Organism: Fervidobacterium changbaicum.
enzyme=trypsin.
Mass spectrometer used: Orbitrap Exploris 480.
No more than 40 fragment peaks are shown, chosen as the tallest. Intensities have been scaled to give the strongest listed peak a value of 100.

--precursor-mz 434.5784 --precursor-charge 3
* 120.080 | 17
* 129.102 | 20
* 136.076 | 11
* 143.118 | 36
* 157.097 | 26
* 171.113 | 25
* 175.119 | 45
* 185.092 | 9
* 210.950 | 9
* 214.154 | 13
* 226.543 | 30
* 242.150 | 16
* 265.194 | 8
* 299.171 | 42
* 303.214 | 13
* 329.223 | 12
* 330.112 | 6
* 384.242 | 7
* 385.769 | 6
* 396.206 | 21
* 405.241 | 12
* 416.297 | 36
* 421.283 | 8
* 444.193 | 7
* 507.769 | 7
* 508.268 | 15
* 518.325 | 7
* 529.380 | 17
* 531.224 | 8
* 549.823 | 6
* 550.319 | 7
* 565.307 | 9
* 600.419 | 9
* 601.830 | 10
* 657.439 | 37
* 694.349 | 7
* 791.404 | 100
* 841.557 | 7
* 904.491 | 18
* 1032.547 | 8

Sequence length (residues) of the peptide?
It contains 11 residues.

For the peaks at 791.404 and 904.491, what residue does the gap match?
Taking the difference yields 113.087, in agreement with leucine or isoleucine (L/I), residue mass 113.084.

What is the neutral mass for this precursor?
Using (m/z − 1.00728) × 3, the mass is 1300.713 Da.

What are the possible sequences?
VGIQLPEKFDR (confident, 99%)

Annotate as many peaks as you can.
791.404 -> y6, 175.119 -> y1, 299.171 -> int. GIQ, 143.118 -> int. GI-CO, 157.097 -> b2, 171.113 -> int. GI, 396.206 -> y6++, 129.102 -> a2, 904.491 -> y7, 120.080 -> Imm-F, 242.150 -> int. IQ, 508.268 -> y8-NH3++, 214.154 -> int. IQ-CO, 601.830 -> y10++, 565.307 -> y4, 1032.547 -> y8, 694.349 -> y5, 507.769 -> y8-H2O++
Likely co-fragmented peptide: SPQM[Oxidation]ALGAIIKR (3+), giving 185.092 -> b2, 303.214 -> y2, 416.297 -> y3, 529.380 -> y4, 531.224 -> b5, 600.419 -> y5, 657.439 -> y6, 841.557 -> y8